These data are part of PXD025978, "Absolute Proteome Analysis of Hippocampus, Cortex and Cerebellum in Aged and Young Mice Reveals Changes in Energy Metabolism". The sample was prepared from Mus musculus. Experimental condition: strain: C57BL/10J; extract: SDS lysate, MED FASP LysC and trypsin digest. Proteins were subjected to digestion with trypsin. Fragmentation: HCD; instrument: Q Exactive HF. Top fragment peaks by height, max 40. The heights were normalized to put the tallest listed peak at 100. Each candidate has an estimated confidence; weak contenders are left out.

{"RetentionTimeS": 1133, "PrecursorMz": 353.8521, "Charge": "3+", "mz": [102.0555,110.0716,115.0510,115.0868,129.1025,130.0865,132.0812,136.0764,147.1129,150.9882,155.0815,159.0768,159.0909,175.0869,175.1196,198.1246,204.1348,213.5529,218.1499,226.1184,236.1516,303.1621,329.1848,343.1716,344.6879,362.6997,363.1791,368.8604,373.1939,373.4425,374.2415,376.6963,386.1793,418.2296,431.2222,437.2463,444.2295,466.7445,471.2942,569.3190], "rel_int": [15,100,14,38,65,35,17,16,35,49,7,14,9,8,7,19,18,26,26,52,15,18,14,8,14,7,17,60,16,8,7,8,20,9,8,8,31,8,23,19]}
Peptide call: DARIGEAEAK
Assignment confidence: 99%
Runners-up: none in contention
Modifications: none; Formula: C43H74N14O17; Calculated mass: 1058.5356 Da; Precursor error: -1.1 ppm; Bonds covered: 5 of 9; Stretches of unproven order: D1-A2, I4-E6, A7-E8
Fragment ions:
m/z 129.1025: y(1)-H2O
m/z 147.1129: y(1)
m/z 130.0865: y(1)-NH3
m/z 218.1499: y(2)
m/z 102.0555: imm(E)
m/z 329.1848: y(3)-H2O
m/z 159.0768: a(2)
m/z 418.2296: y(4)
m/z 437.2463: y(8)²⁺
m/z 343.1716: b(3)